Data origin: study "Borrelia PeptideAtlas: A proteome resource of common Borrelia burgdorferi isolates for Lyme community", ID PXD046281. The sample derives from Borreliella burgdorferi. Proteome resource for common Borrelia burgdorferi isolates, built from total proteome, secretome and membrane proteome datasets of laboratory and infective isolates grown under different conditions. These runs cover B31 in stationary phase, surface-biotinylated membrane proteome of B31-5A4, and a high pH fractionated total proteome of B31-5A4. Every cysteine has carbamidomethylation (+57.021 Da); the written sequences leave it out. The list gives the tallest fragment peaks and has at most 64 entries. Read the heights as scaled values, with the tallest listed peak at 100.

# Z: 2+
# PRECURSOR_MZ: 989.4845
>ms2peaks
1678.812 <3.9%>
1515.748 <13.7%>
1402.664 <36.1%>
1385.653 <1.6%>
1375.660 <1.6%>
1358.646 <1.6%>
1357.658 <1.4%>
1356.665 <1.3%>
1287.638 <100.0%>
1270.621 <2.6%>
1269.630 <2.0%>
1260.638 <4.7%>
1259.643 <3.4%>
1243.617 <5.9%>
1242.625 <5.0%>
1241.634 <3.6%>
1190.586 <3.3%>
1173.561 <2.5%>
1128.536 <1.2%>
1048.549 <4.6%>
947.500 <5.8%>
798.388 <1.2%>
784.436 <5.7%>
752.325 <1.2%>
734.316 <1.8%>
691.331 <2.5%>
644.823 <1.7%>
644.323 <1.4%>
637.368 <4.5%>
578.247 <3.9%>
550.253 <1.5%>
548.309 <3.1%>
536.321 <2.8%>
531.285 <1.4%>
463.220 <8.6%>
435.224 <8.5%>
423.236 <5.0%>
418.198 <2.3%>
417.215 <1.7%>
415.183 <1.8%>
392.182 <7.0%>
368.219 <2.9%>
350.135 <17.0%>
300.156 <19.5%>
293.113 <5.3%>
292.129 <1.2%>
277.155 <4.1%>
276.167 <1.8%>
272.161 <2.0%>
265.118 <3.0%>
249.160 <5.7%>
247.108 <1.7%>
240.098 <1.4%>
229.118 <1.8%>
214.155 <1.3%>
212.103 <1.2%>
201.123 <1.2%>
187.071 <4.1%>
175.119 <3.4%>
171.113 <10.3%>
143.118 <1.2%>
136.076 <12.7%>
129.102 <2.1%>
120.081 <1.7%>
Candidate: no reliable match
Neutral mass: 1976.954 Da